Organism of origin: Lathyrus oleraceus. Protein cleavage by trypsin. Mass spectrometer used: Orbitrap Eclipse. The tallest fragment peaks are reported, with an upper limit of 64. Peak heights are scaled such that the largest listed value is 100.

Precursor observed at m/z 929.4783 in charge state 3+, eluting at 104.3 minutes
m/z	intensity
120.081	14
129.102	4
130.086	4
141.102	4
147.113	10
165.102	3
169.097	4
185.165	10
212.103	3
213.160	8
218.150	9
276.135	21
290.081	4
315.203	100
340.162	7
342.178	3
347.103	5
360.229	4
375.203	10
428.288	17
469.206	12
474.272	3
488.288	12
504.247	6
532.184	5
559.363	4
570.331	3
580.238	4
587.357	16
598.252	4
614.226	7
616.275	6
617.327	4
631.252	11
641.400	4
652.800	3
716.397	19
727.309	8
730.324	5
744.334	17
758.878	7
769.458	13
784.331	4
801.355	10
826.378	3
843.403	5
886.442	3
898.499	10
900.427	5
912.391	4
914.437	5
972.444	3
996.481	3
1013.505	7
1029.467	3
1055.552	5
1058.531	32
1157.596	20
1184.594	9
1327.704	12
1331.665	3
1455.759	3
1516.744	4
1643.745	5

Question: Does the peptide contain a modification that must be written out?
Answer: Yes, report carbamidomethylation on C16.

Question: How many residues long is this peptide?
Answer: Residue count: 25.

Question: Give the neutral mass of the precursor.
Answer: 2785.413 Da, where the mass equals 3 times (m/z − 1.00728).

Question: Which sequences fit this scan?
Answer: LVFQVEPNQEFQGLVC[Carbamidomethyl]EGANVIPAK 99%

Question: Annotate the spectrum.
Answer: 120.081: imm(F), 129.102: y1-H2O, 130.086: y1-NH3, 141.102: internal PA-CO, 147.113: y1, 169.097: internal PA, 185.165: a2, 212.103: internal PN, 213.160: b2, 218.150: y2, 276.135: internal FQ, 290.081: internal C[Carbamidomethyl]E, 315.203: y3, 340.162: internal PNQ, 342.178: internal GANV, 347.103: internal C[Carbamidomethyl]EG, 360.229: b3, 375.203: internal VFQ, 428.288: y4, 469.206: internal EPNQ, 474.272: internal VFQV, 488.288: b4, 504.247: internal FQVE, 559.363: a5, 570.331: b5-NH3, 587.357: b5, 616.275: internal PNQEF, 641.400: y6, 716.397: b6, 744.334: internal PNQEFQ, 769.458: y8, 898.499: y9, 1055.552: b9, 1058.531: y10, 1157.596: y11, 1184.594: b10, 1327.704: y13, 1331.665: b11, 1455.759: y14, 1516.744: b13

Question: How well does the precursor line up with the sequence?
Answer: Computed m/z 929.4776, giving +0.8 ppm error.